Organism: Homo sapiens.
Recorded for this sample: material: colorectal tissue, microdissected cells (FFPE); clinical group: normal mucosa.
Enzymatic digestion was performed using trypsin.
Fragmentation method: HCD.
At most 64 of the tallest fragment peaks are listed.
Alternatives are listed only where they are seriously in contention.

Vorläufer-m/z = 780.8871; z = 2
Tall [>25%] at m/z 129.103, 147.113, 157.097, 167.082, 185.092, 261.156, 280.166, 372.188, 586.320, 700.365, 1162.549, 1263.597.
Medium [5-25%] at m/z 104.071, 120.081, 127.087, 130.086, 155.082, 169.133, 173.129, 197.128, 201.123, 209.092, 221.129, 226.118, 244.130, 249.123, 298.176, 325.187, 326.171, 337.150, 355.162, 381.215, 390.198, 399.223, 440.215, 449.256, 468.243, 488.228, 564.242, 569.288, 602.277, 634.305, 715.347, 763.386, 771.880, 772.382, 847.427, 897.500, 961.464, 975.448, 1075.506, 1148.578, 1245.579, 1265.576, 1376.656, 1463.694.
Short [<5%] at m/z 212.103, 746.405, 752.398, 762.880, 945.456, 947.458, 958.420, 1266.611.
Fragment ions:
- 147.113: y1 +K
- 261.156: y2 +N
- 390.198: y3 +E
- 586.320: y5 +PV
- 700.365: y6 +N
- 847.427: y7 +F
- 961.464: y8 +N
- 1075.506: y9 +N
- 1162.549: y10 +S
- 1263.597: y11 +T
- 1463.694: y13 +SI
- 185.092: b2 +PS
- 298.176: b3 +I
- 399.223: b4 +T
- 975.448: b9
- 129.103: y1-H2O
- 130.086: y1-NH3
- 244.130: y2-NH3
- 372.188: y3-H2O
- 569.288: y5-NH3
- 1245.579: y11-H2O
- 167.082: b2-H2O
- 280.166: b3-H2O
- 381.215: b4-H2O
- 468.243: b5-H2O
- 958.420: b9-NH3
- 157.097: a2
- 947.458: a9
- 771.880: parent-H2O 2+
- 772.382: parent-NH3 2+
- 169.133: int PV-CO
- 173.129: int SI-CO
- 197.128: int PV
- 201.123: int SI
- 212.103: int NP
- 326.171: int PVE
- 440.215: int NPVE
- 120.081: F immonium
Sequence: PSITSNNFNPVENK (prob. 99%)
Elemental formula: C67H105N19O24 | Calculated monoisotopic mass: 1559.7580 Da | Mass error: +1.1 ppm | Matched intensity: 81% | From protein: Cell adhesion molecule CEACAM7 (CEACAM7, Q14002) | Protein positions: 148-161 | Species: Homo sapiens | Observed mass: 1559.760 Da | Order not fixed by the main ion series: P10-V11